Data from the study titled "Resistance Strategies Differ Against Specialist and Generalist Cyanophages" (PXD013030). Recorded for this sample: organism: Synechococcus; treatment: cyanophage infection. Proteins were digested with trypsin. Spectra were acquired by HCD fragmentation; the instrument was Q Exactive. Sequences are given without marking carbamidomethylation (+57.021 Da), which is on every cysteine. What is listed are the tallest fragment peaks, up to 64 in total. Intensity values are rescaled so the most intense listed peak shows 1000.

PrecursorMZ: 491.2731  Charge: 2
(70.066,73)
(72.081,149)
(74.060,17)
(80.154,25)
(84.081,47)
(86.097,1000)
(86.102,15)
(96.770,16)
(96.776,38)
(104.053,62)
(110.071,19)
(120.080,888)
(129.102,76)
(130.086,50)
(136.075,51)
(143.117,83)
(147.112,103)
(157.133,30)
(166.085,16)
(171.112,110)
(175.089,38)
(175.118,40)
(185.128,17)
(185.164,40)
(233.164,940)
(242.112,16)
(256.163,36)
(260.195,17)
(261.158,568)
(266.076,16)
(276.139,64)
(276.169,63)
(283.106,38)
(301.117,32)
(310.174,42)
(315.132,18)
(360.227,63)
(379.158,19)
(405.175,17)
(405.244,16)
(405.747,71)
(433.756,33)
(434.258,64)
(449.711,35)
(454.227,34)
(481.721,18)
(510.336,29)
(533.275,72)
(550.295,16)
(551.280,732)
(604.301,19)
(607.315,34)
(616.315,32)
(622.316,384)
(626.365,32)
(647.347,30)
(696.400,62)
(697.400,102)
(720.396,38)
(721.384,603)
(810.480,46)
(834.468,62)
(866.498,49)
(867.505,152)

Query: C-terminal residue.
Lysine, i.e. K.

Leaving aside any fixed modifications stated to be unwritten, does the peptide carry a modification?
Negative.

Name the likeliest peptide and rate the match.
FLVAPGSYK (near certain, 99%)

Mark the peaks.
y1 at 147.112, y2 at 310.174, y4 at 454.227, y5 at 551.280, y6 at 622.316, y7 at 721.384, y8 at 834.468, b2 at 261.158, b3 at 360.227, y1-H2O at 129.102, y1-NH3 at 130.086, y6-H2O at 604.301, a2 at 233.164, internal PGS at 242.112, internal PGSY at 405.175, immonium P at 70.066, immonium V at 72.081, immonium K-NH3 at 84.081, immonium L/I at 86.097, immonium F at 120.080, immonium Y at 136.075
Probable co-eluting peptide: LGLADHLIK, 2+, precursor 490.30. Ions: b2 at 171.112, y2 at 260.195, y4 at 510.336, b6 at 607.315, y6 at 696.400, b7 at 720.396